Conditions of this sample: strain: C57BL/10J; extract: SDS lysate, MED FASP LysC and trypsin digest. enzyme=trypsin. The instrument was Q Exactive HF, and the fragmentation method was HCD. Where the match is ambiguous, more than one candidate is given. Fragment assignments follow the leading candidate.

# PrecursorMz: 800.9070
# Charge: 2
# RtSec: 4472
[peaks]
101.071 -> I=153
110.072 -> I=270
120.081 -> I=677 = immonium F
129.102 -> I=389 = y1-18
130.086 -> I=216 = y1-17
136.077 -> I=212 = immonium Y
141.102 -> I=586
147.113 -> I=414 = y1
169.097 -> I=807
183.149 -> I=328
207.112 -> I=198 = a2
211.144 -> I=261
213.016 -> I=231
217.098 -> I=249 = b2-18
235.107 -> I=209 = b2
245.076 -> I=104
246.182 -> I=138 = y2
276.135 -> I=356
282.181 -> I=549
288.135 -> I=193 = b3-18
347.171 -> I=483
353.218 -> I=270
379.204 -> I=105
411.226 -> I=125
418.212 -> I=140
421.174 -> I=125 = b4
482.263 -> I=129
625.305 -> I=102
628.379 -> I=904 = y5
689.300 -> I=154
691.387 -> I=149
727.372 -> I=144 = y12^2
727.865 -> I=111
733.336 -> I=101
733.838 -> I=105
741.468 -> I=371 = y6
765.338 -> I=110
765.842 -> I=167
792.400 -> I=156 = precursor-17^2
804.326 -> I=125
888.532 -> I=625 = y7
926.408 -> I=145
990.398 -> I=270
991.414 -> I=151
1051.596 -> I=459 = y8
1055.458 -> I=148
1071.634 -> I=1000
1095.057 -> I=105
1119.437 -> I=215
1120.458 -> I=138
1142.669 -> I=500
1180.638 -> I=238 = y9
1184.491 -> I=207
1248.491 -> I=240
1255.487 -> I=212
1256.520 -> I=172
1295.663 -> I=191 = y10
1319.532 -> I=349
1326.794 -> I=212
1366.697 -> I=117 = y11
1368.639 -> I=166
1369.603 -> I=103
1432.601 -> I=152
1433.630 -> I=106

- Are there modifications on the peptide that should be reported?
  No modifications to list.

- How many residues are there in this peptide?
  13 residues long.

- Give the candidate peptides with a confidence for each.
  - FSADEYFIPREVK: 99%

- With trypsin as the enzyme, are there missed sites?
  The count is 1, after R10.

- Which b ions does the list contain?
  b2 and b4.